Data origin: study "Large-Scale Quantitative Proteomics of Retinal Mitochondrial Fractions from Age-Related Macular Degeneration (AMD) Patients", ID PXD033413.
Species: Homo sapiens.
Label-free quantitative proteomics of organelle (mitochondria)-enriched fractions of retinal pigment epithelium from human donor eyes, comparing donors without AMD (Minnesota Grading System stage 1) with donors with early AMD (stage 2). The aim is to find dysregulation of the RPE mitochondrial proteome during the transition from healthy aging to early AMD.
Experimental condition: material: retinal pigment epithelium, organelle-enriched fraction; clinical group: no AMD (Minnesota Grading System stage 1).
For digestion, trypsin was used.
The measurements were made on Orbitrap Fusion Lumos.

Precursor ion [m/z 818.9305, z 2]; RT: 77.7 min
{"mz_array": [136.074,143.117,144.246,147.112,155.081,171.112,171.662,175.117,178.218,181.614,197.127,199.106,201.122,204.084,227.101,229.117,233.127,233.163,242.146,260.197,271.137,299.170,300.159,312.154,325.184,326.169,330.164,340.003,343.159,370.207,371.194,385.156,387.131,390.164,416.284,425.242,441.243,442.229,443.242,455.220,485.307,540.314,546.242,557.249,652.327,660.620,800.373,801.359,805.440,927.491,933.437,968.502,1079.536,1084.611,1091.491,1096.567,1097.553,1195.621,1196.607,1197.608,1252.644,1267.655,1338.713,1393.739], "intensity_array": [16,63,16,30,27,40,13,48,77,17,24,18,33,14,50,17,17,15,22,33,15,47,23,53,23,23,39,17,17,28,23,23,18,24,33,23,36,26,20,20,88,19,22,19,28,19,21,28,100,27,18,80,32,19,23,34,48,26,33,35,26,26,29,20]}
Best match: AVQAAVQ(deam)YPYEVGIK
Confidence in the match: 99%
Molecular formula: C76H117N17O23; Error: -2.7 ppm; Backbone bonds with an ion: 10 of 14; Protein: Peroxisomal bifunctional enzyme (EHHADH, Q08426); Location: 236-250; Taxon: Homo sapiens; Neutral mass: 1635.846 Da; Order not fixed by the main ion series: A1-V2, P9-E11, V12-G13
Peak labels:
147.112 → y1
260.197 → y2
416.284 → y4
805.440 → y7
968.502 → y8
1097.553 → y9
1196.607 → y10
1267.655 → y11
171.112 → b2
299.170 → b3
370.207 → b4
441.243 → b5
540.314 → b6
1079.536 → y9-H2O
652.327 → b7-NH3
143.117 → a2
271.137 → internal QAA
371.194 → internal AAVQ(deam)
390.164 → internal Q(deam)YP
136.074 → imm(Y)
1197.608 → y10 isotope